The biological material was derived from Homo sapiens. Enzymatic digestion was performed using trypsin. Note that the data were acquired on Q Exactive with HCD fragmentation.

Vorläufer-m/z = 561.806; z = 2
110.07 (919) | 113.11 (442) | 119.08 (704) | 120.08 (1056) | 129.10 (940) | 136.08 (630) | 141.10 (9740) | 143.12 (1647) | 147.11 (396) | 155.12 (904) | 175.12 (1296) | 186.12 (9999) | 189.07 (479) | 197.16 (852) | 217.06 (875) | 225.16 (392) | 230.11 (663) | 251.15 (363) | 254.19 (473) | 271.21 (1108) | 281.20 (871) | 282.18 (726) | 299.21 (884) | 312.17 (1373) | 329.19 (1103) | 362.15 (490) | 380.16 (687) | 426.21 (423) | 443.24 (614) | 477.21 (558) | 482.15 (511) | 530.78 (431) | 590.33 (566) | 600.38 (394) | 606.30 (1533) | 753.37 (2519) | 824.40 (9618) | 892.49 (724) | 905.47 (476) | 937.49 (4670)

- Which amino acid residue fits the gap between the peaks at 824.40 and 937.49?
  The spacing comes out at 113.09. That corresponds to leucine or isoleucine (L/I), residue mass 113.08.

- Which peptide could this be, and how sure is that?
  1. [Carbamidomethyl]-KLAFYNPGR | 90%

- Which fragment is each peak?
  b1 (186.12); y7 (824.40); y8 (937.49); y6 (753.37); y5 (606.30); y3-NH3 (312.17); y1 (175.12); a2 (271.21); y3 (329.19); immonium F (120.08); b2 (299.21); b2-H2O (281.20); b2-NH3 (282.18); immonium Y (136.08); y4 (443.24); y4-NH3 (426.21)

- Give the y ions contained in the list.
  y1, y3, y4, y5, y6, y7 and y8.

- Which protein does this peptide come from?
  Serpin A12 (SERPINA12, Q8IW75), residues 62 to 70.